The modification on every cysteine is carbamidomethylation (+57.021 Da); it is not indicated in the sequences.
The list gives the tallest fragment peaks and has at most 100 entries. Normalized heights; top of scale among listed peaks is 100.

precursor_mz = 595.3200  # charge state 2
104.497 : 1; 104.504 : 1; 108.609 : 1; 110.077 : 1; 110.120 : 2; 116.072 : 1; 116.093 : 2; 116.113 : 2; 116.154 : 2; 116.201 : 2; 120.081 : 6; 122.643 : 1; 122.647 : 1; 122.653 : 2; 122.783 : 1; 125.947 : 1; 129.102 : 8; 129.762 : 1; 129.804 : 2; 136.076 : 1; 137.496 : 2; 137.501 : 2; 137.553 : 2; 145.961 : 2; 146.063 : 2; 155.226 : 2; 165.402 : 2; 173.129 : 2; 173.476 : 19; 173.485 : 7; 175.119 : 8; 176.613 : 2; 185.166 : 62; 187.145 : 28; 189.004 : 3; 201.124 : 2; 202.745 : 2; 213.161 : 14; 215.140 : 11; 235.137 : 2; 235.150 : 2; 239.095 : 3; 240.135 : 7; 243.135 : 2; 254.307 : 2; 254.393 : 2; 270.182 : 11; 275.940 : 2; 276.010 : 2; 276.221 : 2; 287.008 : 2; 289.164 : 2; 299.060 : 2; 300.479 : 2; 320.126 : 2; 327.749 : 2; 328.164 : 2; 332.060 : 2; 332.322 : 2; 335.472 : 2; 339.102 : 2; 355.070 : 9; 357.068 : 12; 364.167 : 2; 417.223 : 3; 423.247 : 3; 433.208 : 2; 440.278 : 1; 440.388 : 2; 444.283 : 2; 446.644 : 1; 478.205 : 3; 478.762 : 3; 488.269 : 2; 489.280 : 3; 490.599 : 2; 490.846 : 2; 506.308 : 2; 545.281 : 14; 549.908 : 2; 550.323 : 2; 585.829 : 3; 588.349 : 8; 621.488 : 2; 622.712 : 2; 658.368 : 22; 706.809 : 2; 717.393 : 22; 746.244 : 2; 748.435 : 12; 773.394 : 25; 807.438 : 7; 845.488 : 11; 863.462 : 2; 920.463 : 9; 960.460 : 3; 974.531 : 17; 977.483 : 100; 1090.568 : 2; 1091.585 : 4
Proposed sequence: VIGFDIQQNR
Reliability: secure
Mods: none | Elemental formula: C52H84N16O16 | Calculated mass: 1188.6251 Da | Explained intensity: 48% | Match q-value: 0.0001 | From protein: UDP-glucose/GDP-mannose dehydrogenase family protein (DVU_3176, Q725J7) | Species: Nitratidesulfovibrio vulgaris | Precursor neutral mass: 1188.625 Da
Explained peaks:
* 175.12 = y1
* 289.16 = y2
* 417.22 = y3
* 545.28 = y4
* 658.37 = y5
* 773.39 = y6
* 920.46 = y7
* 977.48 = y8
* 1090.57 = y9
* 213.16 = b2
* 270.18 = b3
* 960.46 = y8-NH3
* 185.17 = a2
* 320.13 = internal-GFD
* 433.21 = internal-IGFD
* 120.08 = immonium F
Probable co-eluting peptide: TLEKEVNSLR/2 at m/z 594.83, with b2 215.14, y4 489.28, y5 588.35, y6 717.39, y7 845.49, y8 974.53

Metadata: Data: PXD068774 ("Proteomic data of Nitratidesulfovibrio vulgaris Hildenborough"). Species of origin: Nitratidesulfovibrio vulgaris str. Hildenborough. The study examines how the sulfonamide antibiotic sulfamethoxazole (SMX) affects the physiology and proteome of the sulfate-reducing bacterium Nitratidesulfovibrio vulgaris Hildenborough, which transforms SMX anaerobically. Triplicate cultures grown on hydrogen plus acetate with sulfate, with or without 100 µM SMX, and SMX cultures grown with lactate and sulfate were harvested in stationary phase for label-free shotgun proteomics. The sample: strain: Hildenborough DSM 644; material: whole cell pellet; treatment: no sulfamethoxazole; dose: 0 µM; medium: hydrogen, acetate, sulfate; time: day 31, late stationary phase; extract: tryptic digest of crude extract. Proteolytic enzyme: trypsin. The fragmentation method was HCD, and the measurements were made on Orbitrap Fusion.